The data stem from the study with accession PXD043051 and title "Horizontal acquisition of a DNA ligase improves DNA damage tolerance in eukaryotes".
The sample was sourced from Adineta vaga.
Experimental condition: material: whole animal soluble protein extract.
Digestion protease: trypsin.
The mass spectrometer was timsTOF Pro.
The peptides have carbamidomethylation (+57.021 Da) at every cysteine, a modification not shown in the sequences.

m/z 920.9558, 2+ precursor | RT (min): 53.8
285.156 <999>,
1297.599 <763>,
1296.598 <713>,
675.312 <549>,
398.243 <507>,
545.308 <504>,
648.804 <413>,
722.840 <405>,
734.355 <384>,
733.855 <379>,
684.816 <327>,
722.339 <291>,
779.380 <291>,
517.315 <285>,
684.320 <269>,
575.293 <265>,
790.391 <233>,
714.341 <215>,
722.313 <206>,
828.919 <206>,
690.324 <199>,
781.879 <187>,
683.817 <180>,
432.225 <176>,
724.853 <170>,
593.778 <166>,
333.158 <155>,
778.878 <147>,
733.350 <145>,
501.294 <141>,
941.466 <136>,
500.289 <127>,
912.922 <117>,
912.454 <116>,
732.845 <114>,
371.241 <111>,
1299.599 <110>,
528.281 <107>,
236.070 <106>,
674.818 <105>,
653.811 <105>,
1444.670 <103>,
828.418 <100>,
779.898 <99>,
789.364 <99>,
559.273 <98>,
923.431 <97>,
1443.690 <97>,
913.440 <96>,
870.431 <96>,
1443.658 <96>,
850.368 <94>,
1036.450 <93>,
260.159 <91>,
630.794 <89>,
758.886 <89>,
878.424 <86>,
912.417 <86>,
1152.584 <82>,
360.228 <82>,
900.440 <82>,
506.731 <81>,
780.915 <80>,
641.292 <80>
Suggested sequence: GQVIFPGSDHIDQWNK (confidence 90%)
Elemental formula: C83H121N23O25
Theoretical neutral mass: 1839.8904 Da
Matched intensity: 48%
Backbone bonds with an ion: 6 of 15
Measured neutral mass: 1839.897 Da
Interpreted peaks:
| m/z | ion |
|---|---|
| 575.293 | y4 |
| 690.324 | y5 |
| 1296.598 | y11 |
| 648.804 | y11^2+ |
| 1443.658 | y12 |
| 722.339 | y12^2+ |
| 778.878 | y13^2+ |
| 828.418 | y14^2+ |
| 285.156 | b3 |
| 398.243 | b4 |
| 545.308 | b5 |
| 923.431 | y7-NH3 |
| 528.281 | b5-NH3 |
| 781.879 | b14-H2O^2+ |
| 517.315 | a5 |
| 912.454 | precursor-NH3^2+ |
| 360.228 | VIF internal |
| 722.840 | y12^2+ 13C |
| 1297.599 | y11 13C |
| 1444.670 | y12 13C |